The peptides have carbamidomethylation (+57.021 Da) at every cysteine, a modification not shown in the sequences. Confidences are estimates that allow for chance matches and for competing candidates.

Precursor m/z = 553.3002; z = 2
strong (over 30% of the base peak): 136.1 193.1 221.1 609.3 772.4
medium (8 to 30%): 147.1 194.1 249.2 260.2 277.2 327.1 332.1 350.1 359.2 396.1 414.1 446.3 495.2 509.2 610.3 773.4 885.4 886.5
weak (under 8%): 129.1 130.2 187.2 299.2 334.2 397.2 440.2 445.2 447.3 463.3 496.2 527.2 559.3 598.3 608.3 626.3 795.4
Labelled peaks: 147.1 y_1; 260.2 y_2; 359.2 y_3; 446.3 y_4; 609.3 y_5; 772.4 y_6; 885.4 y_7; 221.1 b_2; 334.2 b_3; 129.1 y_1-H2O; 193.1 a_2; 136.1 Y immonium; 447.3 y_4 iso1; 610.3 y_5 iso1; 773.4 y_6 iso1; 886.5 y_7 iso1
Putative peptide: GYLYYSVIK
Confidence in the match: 99%
Not ruled out: none close
Mods: none; Bond coverage: 7 of 8; Protein match: Tetratricopeptide TPR_2 (Tery_3314, Q10ZA6); Taxon: Trichodesmium erythraeum; Precursor neutral mass: 1104.586 Da; Residues whose order the peaks leave open: G1-Y2

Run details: Organism(s): Trichodesmium erythraeum IMS101. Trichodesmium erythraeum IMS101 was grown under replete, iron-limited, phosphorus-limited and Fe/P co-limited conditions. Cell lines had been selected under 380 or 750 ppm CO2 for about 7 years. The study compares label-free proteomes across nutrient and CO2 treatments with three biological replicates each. Recorded for this sample: strain: IMS101. Proteins were proteolysed with trypsin. Acquired on Orbitrap Fusion. The fragment scans are low resolution (about ±0.5 m/z).